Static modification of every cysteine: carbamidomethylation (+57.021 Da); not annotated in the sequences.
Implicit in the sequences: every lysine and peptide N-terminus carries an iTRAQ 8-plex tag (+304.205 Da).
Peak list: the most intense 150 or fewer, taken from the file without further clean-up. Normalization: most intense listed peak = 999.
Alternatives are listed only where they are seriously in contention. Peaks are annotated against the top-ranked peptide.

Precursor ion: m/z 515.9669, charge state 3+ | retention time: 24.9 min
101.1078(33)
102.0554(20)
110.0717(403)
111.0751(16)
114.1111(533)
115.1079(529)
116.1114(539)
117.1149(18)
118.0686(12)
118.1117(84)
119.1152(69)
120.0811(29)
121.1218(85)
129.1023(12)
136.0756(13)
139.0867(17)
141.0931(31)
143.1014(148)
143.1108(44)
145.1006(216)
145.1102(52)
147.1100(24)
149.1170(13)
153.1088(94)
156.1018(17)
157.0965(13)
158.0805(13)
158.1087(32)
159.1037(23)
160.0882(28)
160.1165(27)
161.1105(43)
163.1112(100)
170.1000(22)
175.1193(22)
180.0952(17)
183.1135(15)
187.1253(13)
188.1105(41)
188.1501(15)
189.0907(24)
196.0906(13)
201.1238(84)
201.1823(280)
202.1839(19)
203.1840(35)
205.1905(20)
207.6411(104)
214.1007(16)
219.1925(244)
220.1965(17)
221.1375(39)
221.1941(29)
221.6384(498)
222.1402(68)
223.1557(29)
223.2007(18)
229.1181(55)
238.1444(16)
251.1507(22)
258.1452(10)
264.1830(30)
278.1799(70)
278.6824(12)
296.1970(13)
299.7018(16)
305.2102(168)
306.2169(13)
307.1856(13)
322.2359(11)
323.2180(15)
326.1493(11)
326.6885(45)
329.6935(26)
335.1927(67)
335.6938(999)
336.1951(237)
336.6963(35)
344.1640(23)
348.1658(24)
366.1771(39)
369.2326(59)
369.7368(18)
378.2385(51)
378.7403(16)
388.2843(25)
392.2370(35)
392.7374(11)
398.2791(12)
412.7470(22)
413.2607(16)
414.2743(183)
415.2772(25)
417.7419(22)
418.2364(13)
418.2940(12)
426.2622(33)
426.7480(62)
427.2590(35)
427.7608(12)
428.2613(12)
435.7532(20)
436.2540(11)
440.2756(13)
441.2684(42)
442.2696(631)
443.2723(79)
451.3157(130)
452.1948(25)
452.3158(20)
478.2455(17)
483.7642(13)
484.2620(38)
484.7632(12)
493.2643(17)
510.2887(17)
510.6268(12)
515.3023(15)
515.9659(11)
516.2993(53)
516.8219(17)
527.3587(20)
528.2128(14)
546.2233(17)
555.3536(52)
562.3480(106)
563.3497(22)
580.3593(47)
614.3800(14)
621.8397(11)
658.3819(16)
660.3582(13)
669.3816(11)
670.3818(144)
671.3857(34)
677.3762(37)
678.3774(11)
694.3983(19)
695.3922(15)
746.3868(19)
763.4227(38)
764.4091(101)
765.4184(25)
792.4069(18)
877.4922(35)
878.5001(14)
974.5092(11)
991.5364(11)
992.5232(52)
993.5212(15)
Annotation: 102.06 [imm. E], 110.07 [imm. H], 111.08 [imm. H isotope], 114.11 [reporter ion], 115.11 [reporter ion], 116.11 [reporter ion], 117.11 [reporter ion], 118.11 [reporter ion], 119.12 [reporter ion], 121.12 [reporter ion], 183.11 [internal IS[Dehydrated]], 201.12 [internal ID-CO], 221.64 [b1 2+], 222.14 [b1 2+ isotope], 229.12 [internal ID], 278.18 [b2 2+], 278.68 [b2 2+ isotope], 305.21 [tag ion], 306.22 [tag ion isotope], 326.69 [b3-H2O 2+], 335.69 [b3 2+], 336.20 [b3 2+ isotope], 336.70 [b3 2+ 2nd isotope], 392.24 [b4 2+], 392.74 [b4 2+ isotope], 414.27 [a1], 415.28 [a1 isotope], 417.74 [b5-H2O 2+], 426.75 [b5 2+], 442.27 [b1], 443.27 [b1 isotope], 451.32 [y1], 452.32 [y1 isotope], 483.76 [b6 2+], 510.29 [precursor-NH3 3+], 510.63 [precursor-NH3 3+ isotope], 515.97 [precursor 3+], 527.36 [a2], 555.35 [b2], 562.35 [y2-H2O], 563.35 [y2-H2O isotope], 580.36 [y2], 670.38 [b3], 671.39 [b3 isotope], 677.38 [y3-NH3], 678.38 [y3-NH3 isotope], 694.40 [y3], 746.39 [y4-NH3], 763.42 [y4], 974.51 [y6-NH3], 991.54 [y6]
Top candidate: HIDIS[Dehydrated]NEK
Estimated confidence: 0.90
Precursor error: +1.1 ppm
Measured neutral mass: 1544.879 Da
Residues whose order the peaks leave open: none

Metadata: Material from Penaeus vannamei was analysed. Recorded for this sample: material: hepatopancreas; treatment: white spot syndrome virus infection; time: 12 h post infection. The digesting enzyme was trypsin. Spectra were acquired on Q Exactive HF.